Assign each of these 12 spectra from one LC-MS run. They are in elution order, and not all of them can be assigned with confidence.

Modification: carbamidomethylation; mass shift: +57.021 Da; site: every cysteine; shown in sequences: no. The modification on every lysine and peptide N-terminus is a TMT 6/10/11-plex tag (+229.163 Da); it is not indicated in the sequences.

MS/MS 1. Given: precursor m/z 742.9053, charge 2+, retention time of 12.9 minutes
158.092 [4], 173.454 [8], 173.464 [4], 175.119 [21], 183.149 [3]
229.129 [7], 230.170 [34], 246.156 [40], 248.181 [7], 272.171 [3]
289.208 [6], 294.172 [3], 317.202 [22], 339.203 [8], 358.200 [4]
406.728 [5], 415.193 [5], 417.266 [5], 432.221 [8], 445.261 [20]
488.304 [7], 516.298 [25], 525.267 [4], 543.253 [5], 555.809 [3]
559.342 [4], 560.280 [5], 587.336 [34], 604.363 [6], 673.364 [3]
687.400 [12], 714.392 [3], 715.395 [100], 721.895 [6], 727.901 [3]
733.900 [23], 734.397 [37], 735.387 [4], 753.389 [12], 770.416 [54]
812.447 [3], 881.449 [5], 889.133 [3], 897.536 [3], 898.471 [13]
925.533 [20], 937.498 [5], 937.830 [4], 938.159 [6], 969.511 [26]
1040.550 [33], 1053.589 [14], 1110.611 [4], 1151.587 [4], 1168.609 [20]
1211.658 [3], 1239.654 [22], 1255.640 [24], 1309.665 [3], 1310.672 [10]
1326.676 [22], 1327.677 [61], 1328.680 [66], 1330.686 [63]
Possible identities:
* SQAAQPLQGEAR: 99%
Assignments: y1 175.119, y2 246.156, y4 432.221, y5 560.280, y6 673.364, y7 770.416, y8 898.471, y9 969.511, y10 1040.550, y11 1168.609, b1 317.202, b2 445.261, b3 516.298, b4 587.336, b5 715.395, b6 812.447, b7 925.533, b8 1053.589, b9 1110.611, b10 1239.654, y1-NH3 158.092, y2-NH3 229.129, y4-NH3 415.193, y5-NH3 543.253, y7-NH3 753.389, y8-NH3 881.449, y11-NH3 1151.587, a1 289.208, a2 417.266, a3 488.304, a4 559.342, a5 687.400, a7 897.536, a10 1211.658, precursor-H2O(2+) 733.900, precursor-NH3(2+) 734.397, int(QPL) 339.203, int(PLQGE) 525.267, cleaved tag 230.170

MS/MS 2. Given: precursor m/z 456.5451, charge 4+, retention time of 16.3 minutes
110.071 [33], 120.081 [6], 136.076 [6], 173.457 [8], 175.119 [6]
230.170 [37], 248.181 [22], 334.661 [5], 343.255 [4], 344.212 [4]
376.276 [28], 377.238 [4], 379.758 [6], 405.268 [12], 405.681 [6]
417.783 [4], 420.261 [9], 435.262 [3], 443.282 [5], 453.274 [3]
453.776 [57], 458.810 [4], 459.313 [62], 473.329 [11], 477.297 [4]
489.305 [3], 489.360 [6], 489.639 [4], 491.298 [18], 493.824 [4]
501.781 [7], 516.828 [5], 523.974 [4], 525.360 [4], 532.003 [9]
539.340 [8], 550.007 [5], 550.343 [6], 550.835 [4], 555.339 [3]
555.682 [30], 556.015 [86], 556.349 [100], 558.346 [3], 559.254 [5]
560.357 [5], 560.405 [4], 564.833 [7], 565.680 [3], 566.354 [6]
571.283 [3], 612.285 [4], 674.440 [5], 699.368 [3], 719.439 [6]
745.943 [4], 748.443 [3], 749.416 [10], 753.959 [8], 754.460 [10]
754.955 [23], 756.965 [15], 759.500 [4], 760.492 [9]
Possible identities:
* FGKDKSPK: 99%
Assignments: y1 376.276, y2 473.329, y3 560.357, y4(2+) 459.313, y5(2+) 516.828, b1 377.238, b4(2+) 453.776, imm F 120.081, cleaved tag 230.170

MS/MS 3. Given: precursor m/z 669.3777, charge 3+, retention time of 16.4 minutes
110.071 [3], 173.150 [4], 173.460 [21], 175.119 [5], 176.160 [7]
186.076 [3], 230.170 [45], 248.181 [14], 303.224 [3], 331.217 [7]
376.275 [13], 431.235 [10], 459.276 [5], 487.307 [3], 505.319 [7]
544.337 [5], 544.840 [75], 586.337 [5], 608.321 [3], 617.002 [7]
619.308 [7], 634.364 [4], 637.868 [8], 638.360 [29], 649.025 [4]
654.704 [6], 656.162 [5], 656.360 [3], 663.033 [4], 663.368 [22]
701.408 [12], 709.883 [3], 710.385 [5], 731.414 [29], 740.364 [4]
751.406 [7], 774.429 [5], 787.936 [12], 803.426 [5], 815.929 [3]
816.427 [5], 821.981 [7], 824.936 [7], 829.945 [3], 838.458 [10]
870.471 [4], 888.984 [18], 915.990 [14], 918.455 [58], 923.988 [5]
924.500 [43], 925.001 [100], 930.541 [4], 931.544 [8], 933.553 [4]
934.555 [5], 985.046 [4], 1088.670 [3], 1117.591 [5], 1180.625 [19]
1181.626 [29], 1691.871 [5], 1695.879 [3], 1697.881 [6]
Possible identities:
* TQCIADKPEEK: 99%
Assignments: y1 376.275, y2 505.319, y3 634.364, y4 731.414, y5 1088.670, y5(2+) 544.840, y7(2+) 637.868, y9(2+) 774.429, y10(2+) 838.458, b1 331.217, b2 459.276, b3 619.308, b5 803.426, b6 918.455, b7(2+) 638.360, b9(2+) 751.406, b10(2+) 815.929, y2-H2O 487.307, y10-NH3(2+) 829.945, a1 303.224, precursor-H2O(3+) 663.368, cleaved tag 230.170, b10(2+) iso1 816.427

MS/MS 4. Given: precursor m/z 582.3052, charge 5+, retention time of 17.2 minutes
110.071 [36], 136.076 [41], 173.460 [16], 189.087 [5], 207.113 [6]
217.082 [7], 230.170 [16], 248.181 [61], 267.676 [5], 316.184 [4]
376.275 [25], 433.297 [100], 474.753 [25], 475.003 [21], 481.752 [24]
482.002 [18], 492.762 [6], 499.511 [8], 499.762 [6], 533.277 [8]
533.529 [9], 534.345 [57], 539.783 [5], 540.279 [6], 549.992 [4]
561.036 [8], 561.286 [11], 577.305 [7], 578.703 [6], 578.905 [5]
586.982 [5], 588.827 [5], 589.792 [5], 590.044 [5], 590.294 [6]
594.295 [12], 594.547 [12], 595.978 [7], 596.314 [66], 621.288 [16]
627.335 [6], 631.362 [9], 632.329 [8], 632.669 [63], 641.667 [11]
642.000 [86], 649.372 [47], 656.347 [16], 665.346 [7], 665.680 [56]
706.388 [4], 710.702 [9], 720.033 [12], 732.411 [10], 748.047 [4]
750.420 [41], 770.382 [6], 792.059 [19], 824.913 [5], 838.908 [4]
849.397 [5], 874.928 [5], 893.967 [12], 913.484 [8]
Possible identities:
* TKSCSGVEFSTSGHAYTDTGK: 90%
Assignments: y1 376.275, y2 433.297, y3 534.345, y3(2+) 267.676, y4 649.372, y5 750.420, y6 913.484, y7(2+) 492.762, y8(2+) 561.286, y9(2+) 589.792, b13(2+) 893.967, b14(3+) 642.000, b15(3+) 665.680, b16(3+) 720.033, b18(3+) 792.059, y4-H2O 631.362, y4-H2O(2+) 316.184, y5-H2O 732.411, precursor-H2O(5+) 578.703, precursor-NH3(5+) 578.905, int(ST) 189.087, int(TD) 217.082, imm H 110.071, imm Y 136.076, cleaved tag 230.170, y9(2+) iso1 590.294

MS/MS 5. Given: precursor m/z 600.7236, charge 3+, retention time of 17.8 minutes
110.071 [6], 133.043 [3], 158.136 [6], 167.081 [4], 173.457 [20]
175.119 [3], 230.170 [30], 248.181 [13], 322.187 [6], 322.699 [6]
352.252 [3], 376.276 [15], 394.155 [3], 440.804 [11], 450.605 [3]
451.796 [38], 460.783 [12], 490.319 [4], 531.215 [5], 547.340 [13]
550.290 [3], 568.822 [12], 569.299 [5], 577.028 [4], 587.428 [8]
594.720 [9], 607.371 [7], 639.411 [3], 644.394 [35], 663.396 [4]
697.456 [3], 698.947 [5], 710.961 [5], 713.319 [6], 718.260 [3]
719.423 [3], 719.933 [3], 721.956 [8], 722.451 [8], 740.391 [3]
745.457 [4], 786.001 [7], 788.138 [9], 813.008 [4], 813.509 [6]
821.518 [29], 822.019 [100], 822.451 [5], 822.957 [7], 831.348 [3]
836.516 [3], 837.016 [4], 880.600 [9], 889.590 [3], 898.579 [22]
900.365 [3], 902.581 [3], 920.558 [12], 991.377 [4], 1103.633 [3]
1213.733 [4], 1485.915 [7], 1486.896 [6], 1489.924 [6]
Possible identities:
* KAFDKFK: 75%
* none of these: 25%
Assignments: y1 376.276, y3 880.600, y3(2+) 440.804, y6 1213.733, y6(2+) 607.371, b1 587.428, b4 920.558, b4(2+) 460.783, b5(2+) 639.411, precursor-H2O(3+) 594.720, cleaved tag 230.170

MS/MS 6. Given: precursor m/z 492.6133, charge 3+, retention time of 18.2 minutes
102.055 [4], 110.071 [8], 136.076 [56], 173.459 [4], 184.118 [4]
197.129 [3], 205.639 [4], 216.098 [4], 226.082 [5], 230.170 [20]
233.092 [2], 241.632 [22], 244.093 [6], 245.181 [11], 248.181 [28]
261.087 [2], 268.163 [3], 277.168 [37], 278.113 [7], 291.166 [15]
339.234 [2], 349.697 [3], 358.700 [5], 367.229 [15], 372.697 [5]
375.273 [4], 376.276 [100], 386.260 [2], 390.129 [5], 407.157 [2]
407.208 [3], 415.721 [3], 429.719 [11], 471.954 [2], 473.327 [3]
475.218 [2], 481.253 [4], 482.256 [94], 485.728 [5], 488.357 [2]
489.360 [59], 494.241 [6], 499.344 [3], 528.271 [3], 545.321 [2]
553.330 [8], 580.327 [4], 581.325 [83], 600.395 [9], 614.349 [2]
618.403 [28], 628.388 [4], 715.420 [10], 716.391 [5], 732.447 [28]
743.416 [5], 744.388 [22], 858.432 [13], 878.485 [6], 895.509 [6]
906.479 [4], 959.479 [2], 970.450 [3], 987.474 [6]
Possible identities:
* HDVYNELK: 99%
Assignments: y1 376.276, y2 489.360, y2(2+) 245.181, y3 618.403, y4 732.447, y5 895.509, b1 367.229, b1(2+) 184.118, b2 482.256, b2(2+) 241.632, b3 581.325, b3(2+) 291.166, b4 744.388, b4(2+) 372.697, b5 858.432, b5(2+) 429.719, b6 987.474, b6(2+) 494.241, y3-H2O 600.395, y4-NH3 715.420, y5-NH3 878.485, b6-NH3 970.450, b6-NH3(2+) 485.728, a1 339.234, a3 553.330, a4 716.391, a6 959.479, int(NE-CO) 216.098, int(NE-H2O) 226.082, int(NE) 244.093, int(YN) 278.113, int(YNE) 407.157, imm E 102.055, imm H 110.071, imm Y 136.076, cleaved tag 230.170

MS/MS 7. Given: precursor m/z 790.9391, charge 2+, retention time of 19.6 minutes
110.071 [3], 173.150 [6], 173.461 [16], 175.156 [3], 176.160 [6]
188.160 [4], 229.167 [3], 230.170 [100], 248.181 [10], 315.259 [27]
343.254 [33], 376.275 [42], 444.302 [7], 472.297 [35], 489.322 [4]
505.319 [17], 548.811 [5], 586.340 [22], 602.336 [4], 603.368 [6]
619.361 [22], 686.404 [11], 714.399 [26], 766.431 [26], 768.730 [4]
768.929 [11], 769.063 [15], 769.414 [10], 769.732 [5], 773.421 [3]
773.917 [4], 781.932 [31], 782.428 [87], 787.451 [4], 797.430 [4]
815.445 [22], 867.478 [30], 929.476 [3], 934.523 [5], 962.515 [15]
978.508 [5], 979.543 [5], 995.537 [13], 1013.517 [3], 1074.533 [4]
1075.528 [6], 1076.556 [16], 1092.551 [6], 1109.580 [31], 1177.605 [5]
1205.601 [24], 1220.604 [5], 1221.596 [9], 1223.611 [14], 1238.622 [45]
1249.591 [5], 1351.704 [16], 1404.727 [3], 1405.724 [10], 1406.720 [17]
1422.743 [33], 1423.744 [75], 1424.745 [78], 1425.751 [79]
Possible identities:
* IENQTFNEK: 99%
Assignments: y1 376.275, y2 505.319, y3 619.361, y4 766.431, y5 867.478, y6 995.537, y7 1109.580, y8 1238.622, b1 343.254, b2 472.297, b3 586.340, b4 714.399, b5 815.445, b6 962.515, b7 1076.556, b8 1205.601, y3-NH3 602.336, y6-NH3 978.508, y7-NH3 1092.551, y8-H2O 1220.604, y8-NH3 1221.596, b5-H2O 797.430, a1 315.259, a2 444.302, a4 686.404, a5 787.451, a6 934.523, a8 1177.605, precursor-H2O(2+) 781.932, precursor-NH3(2+) 782.428, cleaved tag 230.170

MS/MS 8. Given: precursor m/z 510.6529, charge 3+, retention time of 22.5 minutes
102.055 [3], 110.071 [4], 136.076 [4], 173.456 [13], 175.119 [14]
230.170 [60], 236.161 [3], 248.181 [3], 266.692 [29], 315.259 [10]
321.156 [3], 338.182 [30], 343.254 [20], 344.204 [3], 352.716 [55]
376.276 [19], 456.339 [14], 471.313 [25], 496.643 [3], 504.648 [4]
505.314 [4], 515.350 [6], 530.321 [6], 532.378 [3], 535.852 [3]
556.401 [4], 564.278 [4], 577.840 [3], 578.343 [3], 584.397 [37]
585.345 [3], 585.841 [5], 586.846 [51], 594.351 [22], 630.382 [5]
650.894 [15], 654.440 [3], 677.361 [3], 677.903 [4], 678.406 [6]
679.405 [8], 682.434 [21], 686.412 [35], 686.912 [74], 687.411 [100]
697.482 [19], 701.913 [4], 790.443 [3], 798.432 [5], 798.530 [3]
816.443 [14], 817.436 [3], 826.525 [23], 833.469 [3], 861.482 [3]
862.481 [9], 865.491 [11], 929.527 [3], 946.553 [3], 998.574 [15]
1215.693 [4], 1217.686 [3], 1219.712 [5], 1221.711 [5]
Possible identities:
* IQLLEGDRK: 99%
Assignments: y1 376.276, y2 532.378, y2(2+) 266.692, y4(2+) 352.716, y5 833.469, y6 946.553, y7(2+) 530.321, y8(2+) 594.351, b1 343.254, b2 471.313, b3 584.397, b4 697.482, b5 826.525, b7 998.574, b8(2+) 577.840, y2-NH3 515.350, y3-NH3 630.382, y4-H2O 686.412, y4-NH3(2+) 344.204, y5-NH3 816.443, y6-NH3 929.527, y8-H2O(2+) 585.345, y8-NH3(2+) 585.841, a1 315.259, a3 556.401, a5 798.530, precursor-H2O(3+) 504.648, imm E 102.055, cleaved tag 230.170, b8(2+) iso1 578.343

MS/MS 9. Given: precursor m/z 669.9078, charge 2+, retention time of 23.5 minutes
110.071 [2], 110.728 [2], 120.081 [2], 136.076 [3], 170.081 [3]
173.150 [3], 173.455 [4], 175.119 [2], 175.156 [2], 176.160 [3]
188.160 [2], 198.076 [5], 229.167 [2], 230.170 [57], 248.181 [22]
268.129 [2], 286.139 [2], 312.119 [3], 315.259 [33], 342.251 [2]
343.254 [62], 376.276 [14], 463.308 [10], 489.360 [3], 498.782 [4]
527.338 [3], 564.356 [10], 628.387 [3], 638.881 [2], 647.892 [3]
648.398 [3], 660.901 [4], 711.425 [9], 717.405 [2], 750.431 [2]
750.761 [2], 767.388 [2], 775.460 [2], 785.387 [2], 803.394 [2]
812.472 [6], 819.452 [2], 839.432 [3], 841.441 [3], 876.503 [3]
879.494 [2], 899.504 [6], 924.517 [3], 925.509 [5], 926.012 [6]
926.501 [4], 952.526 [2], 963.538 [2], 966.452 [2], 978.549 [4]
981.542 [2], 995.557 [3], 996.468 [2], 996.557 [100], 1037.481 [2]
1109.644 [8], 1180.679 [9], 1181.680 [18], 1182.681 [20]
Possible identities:
* LPSTFTSK: 99%
Assignments: y1 376.276, y2 463.308, y3 564.356, y4 711.425, y5 812.472, y6 899.504, y7 996.557, y7(2+) 498.782, b1 343.254, b3 527.338, b4 628.387, b5 775.460, b6 876.503, b7 963.538, y7-H2O 978.549, a1 315.259, precursor-H2O(2+) 660.901, int(PST-H2O) 268.129, int(PST) 286.139, imm F 120.081, cleaved tag 230.170

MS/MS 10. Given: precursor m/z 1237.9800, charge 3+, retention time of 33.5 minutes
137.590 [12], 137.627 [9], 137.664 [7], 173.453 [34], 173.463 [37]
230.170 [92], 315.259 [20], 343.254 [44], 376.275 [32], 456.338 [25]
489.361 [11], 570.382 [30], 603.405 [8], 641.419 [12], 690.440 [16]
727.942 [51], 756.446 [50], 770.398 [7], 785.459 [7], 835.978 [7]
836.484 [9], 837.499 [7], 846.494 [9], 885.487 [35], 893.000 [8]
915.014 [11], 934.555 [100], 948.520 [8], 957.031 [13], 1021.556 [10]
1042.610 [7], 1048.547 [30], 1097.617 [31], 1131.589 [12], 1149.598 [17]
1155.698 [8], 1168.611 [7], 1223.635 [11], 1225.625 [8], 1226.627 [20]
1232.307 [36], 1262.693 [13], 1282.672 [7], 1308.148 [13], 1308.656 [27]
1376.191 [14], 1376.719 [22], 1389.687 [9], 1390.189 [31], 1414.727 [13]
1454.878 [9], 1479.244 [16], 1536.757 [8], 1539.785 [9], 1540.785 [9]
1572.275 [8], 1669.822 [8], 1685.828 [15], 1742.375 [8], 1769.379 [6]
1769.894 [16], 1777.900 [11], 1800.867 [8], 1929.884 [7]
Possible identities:
* LLNADEYTLNYMEQNTDKYPFSNLK: 99%
Assignments: y1 376.275, y2 489.361, y3 603.405, y4 690.440, y5 837.499, y6 934.555, y7 1097.617, y8 1454.878, y8(2+) 727.942, y9(2+) 785.459, y10(2+) 835.978, y11(2+) 893.000, y12(2+) 957.031, y13(2+) 1021.556, y15(2+) 1168.611, y16(2+) 1225.625, b1 343.254, b2 456.338, b3 570.382, b4 641.419, b5 756.446, b6 885.487, b7 1048.547, b8 1149.598, b9 1262.693, b10 1376.719, b11 1539.785, b18(2+) 1308.148, b19(2+) 1389.687, y12-NH3(2+) 948.520, b8-H2O 1131.589, a1 315.259, precursor-NH3(3+) 1232.307, cleaved tag 230.170, y10(2+) iso1 836.484, b18(2+) iso1 1308.656, b11 iso1 1540.785

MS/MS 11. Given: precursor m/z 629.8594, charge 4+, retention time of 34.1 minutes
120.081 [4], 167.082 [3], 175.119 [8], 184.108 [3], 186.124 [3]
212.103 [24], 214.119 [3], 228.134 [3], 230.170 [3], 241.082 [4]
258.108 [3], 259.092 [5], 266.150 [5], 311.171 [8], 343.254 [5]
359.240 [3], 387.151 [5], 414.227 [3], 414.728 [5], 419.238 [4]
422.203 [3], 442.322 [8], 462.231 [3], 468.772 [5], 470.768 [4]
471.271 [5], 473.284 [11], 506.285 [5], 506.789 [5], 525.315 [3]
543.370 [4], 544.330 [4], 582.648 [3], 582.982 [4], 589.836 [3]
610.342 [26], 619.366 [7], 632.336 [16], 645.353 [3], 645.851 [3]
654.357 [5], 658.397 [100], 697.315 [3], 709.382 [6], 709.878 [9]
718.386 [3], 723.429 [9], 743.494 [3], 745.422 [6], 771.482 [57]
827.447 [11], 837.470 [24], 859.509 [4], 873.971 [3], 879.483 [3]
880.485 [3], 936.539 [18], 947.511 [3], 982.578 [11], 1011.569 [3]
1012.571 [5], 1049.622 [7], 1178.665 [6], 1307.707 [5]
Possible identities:
* LVTDLPNVQEEIVNIHNALR: 99%
Assignments: y1 175.119, y3 359.240, y4 473.284, y5 610.342, y6 723.429, y7 837.470, y7(2+) 419.238, y8 936.539, y8(2+) 468.772, y9 1049.622, y9(2+) 525.315, y10 1178.665, y10(2+) 589.836, y11 1307.707, y11(2+) 654.357, y12(2+) 718.386, y15(3+) 582.648, b1 343.254, b2 442.322, b3 543.370, b4 658.397, b5 771.482, b7 982.578, y11-H2O(2+) 645.353, y12-H2O(2+) 709.382, y12-NH3(2+) 709.878, int(PN-CO) 184.108, int(NV-CO) 186.124, int(PN) 212.103, int(NV) 214.119, int(VQ) 228.134, int(EE-H2O) 241.082, int(QE) 258.108, int(EE) 259.092, int(PNV) 311.171, int(QEE) 387.151, int(PNVQEE) 697.315, cleaved tag 230.170, y15(3+) iso1 582.982, y11-H2O(2+) iso1 645.851

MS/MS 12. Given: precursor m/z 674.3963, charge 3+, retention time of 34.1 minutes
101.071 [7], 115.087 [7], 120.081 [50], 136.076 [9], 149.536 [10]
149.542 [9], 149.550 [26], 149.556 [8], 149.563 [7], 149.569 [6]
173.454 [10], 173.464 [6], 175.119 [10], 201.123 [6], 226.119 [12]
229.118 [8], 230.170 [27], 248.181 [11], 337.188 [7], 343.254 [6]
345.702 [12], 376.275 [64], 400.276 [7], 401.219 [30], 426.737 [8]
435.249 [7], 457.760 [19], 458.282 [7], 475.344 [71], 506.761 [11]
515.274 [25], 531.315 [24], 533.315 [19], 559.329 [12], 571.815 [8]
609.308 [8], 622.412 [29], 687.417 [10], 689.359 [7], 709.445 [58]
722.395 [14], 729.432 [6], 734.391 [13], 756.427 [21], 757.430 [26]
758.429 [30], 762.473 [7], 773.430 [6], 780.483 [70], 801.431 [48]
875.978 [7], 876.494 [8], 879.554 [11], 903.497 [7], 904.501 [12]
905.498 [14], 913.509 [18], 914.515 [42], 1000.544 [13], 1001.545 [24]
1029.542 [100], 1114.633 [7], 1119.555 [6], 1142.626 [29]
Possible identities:
* VETNQLDLVASFVK: 99%
Assignments: y1 376.275, y2 475.344, y3 622.412, y4 709.445, y5 780.483, y6 879.554, b2 458.282, b3 559.329, b5 801.431, b6 914.515, b7 1029.542, b8 1142.626, y5-H2O 762.473, a5 773.430, a7 1001.545, a8 1114.633, int(LD-CO) 201.123, int(LD) 229.118, imm Q 101.071, imm F 120.081, cleaved tag 230.170

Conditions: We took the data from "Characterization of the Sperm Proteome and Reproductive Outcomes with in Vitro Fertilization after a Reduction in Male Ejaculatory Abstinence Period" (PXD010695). The sample material stems from Homo sapiens. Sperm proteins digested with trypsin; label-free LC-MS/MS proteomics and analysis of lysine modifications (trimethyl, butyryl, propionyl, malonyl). Experimental condition: material: sperm from semen; clinical group: normal. Protease for the digest: trypsin. Acquired on Orbitrap Fusion with HCD.